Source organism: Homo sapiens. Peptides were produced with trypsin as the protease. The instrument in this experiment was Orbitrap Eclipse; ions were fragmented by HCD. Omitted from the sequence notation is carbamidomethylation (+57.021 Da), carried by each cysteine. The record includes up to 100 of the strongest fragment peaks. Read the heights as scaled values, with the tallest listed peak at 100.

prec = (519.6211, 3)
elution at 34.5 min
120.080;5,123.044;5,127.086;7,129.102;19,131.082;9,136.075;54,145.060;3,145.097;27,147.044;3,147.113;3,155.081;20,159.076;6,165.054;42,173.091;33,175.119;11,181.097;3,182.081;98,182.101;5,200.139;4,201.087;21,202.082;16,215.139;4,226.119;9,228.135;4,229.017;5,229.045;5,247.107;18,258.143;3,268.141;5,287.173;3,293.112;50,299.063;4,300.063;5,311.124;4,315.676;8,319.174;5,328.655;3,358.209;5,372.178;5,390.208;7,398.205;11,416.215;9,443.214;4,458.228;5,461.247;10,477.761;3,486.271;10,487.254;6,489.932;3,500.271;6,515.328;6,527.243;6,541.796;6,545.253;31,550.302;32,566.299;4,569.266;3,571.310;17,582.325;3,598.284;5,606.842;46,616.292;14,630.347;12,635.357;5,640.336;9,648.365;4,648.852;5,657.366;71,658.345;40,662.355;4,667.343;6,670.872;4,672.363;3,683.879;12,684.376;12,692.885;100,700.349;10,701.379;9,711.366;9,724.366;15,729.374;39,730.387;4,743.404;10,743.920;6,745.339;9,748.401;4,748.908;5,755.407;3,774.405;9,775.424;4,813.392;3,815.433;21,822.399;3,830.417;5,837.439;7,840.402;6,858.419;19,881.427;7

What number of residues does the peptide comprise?
It contains 16 residues.

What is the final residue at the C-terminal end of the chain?
Arginine (R).

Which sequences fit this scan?
* ATATLQRPGSLAAGSR	99%

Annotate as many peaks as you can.
692.885: y(14)++, 657.366: y(13)++, 606.842: y(12)++, 173.091: b(2), 550.302: y(11)++, 145.097: a(2), 815.433: y(9), 155.081: b(2)-H2O, 684.376: y(14)-NH3++, 683.879: y(14)-H2O++, 175.119: y(1), 743.404: y(15)++, 486.271: y(10)++, 461.247: y(5), 226.119: b(3)-H2O, 390.208: y(4), 648.852: y(13)-NH3++, 319.174: y(3), 477.761: y(10)-NH3++, 258.143: int GSL

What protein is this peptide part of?
Catenin delta-2 (CTNND2, Q9UQB3), residues 381 to 396.

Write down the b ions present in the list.
b2.

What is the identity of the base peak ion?
At m/z 692.885: y(14)++, corresponding to the last 14 residues (ATLQRPGSLAAGSR), charge 2+.